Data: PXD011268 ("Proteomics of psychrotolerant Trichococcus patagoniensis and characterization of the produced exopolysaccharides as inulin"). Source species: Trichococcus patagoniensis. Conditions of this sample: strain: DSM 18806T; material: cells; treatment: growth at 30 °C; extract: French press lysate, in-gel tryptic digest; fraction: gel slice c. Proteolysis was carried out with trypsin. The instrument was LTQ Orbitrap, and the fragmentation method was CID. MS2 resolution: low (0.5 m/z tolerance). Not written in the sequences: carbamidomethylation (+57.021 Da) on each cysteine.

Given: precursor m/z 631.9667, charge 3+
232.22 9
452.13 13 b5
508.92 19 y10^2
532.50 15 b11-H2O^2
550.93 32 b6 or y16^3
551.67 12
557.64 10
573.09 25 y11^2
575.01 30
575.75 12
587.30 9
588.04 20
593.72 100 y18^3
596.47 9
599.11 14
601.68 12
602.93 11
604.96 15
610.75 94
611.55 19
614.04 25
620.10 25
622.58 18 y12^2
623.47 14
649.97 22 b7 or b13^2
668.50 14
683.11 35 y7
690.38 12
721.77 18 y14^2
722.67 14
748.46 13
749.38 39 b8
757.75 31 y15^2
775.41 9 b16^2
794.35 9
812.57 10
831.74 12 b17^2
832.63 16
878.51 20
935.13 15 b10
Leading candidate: DGAHAVVVEGM(+15.99)ESGGHIGR (prob. 99%)
Modifications: oxidation on M11
Elemental formula: C77H124N26O28S
Calculated mass: 1892.8799 Da
Mass error: -0.9 ppm
Bond coverage: 10 of 18
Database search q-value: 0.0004
Protein match: Probable nitronate monooxygenase (C8U37_10977, A0A2T5IKH5)
Species: Trichococcus patagoniensis
Stretches of unproven order: G2-H4, M11-E12, S13-H16, G18-R19